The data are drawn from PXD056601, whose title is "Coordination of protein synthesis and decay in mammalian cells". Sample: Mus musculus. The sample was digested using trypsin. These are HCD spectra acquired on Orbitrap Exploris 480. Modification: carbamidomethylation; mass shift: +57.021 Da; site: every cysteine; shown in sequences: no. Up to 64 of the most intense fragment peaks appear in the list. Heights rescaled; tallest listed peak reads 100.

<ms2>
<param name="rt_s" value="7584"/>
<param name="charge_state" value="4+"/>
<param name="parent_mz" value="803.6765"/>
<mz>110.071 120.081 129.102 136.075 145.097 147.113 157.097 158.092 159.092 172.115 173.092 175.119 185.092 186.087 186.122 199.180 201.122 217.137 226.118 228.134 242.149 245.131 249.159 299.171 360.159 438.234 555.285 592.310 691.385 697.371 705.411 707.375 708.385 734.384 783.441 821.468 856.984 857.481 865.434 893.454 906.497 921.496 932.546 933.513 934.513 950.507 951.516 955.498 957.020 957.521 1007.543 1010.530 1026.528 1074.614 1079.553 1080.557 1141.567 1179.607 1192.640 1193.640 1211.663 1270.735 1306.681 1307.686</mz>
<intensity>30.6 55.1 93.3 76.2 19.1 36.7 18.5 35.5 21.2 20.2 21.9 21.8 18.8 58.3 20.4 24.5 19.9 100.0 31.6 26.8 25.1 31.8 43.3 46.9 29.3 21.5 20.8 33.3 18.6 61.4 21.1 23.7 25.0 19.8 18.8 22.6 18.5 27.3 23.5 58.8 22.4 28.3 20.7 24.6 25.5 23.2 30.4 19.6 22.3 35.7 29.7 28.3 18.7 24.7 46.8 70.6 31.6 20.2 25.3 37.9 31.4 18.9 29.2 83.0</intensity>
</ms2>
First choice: MIDPVKEAAATATAEFLQLHLESVEELKK
Match confidence: probable
Elemental formula: C143H235N35O46S; Theoretical neutral mass: 3210.6846 Da; Precursor error: -2.4 ppm; Backbone bonds with an ion: 11 of 28; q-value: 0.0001; Protein: Syntaxin-17 (Stx17, Q9D0I4); Protein positions: 90-118; Species: Mus musculus; Residues the ladder does not order: M1-I2, P4-A9, T11-A12, L17-L19, H20-K28
Peak annotations:
y1: 147.113
y10: 1211.663
y13++: 783.441
y14++: 856.984
y15++: 921.496
y16++: 957.020
y17++: 1007.543
y26+++: 951.516
b2: 245.131
b3: 360.159
b9: 955.498
b10: 1026.528
y1-H2O: 129.102
y10-H2O: 1193.640
b11-H2O++: 555.285
a2: 217.137
Imm-H: 110.071
Imm-F: 120.081
y14++ 13C: 857.481
y16++ 13C: 957.521
Further peaks fit a co-eluting peptide: YLSAPDHLLMPQLNSLLSATVK, 3+, precursor 804.43. Ions: y9 932.546, b9 1010.530, b10 1141.567, y12 1270.735